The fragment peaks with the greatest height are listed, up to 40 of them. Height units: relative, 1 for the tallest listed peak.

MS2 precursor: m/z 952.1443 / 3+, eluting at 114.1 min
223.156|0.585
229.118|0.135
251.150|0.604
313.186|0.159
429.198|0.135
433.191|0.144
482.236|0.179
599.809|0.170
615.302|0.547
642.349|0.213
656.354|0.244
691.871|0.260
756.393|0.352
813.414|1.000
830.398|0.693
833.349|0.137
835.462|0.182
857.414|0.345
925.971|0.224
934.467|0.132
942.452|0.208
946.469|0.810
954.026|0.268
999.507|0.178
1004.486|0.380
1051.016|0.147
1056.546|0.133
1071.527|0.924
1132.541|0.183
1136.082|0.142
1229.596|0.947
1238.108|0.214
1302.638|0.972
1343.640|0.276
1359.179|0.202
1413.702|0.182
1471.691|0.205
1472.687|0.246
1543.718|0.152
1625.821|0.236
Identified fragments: 223.16 a2 | 229.12 internal VE | 251.15 b2 | 482.24 y4 | 599.81 b9^2 | 615.30 y10^2 | 656.35 b10^2 | 691.87 b11^2 | 756.39 b12^2 | 813.41 b13^2 | 835.46 b6 | 857.41 y7 | 925.97 b15^2 | 946.47 precursor-NH3^3 | 999.51 b16^2 | 1004.49 y8 | 1132.54 y9 | 1229.60 y10 | 1238.11 y20^2 | 1302.64 y21^2 | 1343.64 y11 | 1359.18 y22^2 | 1472.69 y12 | 1543.72 y13 | 1625.82 b13
Leading candidate: HIEWLRPHEIAENPQFFVEGYSR
P(correct): 0.99
Calculated monoisotopic mass: 2853.3987 Da
Precursor error: +4.3 ppm
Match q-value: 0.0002
Protein match: Calpain-A (CalpA, Q11002)
Position in protein: 110-132
Species: Drosophila melanogaster
Residues the ladder does not order: W4-R6, P7-E9, F17-E19, G20-R23

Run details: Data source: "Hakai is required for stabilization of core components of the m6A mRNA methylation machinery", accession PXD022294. The sample originates from Drosophila melanogaster. The protease used was trypsin. Note that the data were acquired on Q Exactive Plus with HCD fragmentation.